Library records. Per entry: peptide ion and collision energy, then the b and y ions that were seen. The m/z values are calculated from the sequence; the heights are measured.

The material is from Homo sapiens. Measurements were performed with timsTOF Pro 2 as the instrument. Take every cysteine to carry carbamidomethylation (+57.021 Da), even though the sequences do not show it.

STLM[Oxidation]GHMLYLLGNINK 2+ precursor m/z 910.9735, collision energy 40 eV
261.156	100	y(2)+
449.206	65	b(4)+
545.304	47	y(5)+
771.472	38	y(7)+
774.327	31	b(7)+
887.411	38	b(8)+
1047.620	39	y(9)+
1050.475	5	b(9)+
1163.559	19	b(10)+

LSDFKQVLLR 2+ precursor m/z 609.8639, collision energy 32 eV
288.203	100	y(2)+
401.287	73	y(3)+
500.355	87	y(4)+
719.372	62	b(6)+
818.441	71	b(7)+
931.525	10	b(8)+
1044.609	67	b(9)+

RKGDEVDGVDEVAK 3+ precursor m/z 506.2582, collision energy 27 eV
293.651	100	b(5)++
317.218	56	y(3)+
343.185	93	b(6)++
400.698	96	b(7)++
429.209	46	b(8)++
446.261	39	y(4)+
457.252	52	b(4)+
478.743	59	b(9)++
536.257	63	b(10)++
561.288	75	y(5)+
586.294	68	b(5)+
600.778	97	b(11)++
660.356	52	y(6)+
685.363	30	b(6)+
717.378	78	y(7)+
800.390	38	b(7)+
832.405	87	y(8)+
857.411	47	b(8)+
931.473	61	y(9)+
1175.543	13	y(11)+

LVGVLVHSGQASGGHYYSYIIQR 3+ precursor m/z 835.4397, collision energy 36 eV
369.250	54	b(4)+
416.262	55	y(3)+
482.334	58	b(5)+
529.346	15	y(4)+
581.402	47	b(6)+
718.461	52	b(7)+
779.441	56	y(6)+
781.907	100	b(16)++
850.413	76	y(15)++
863.439	31	b(17)++
942.504	57	y(7)+
962.458	59	y(17)++
988.487	71	b(19)++
1011.993	77	y(18)++
1068.535	61	y(19)++
1105.568	8	y(8)+
1146.580	34	y(21)++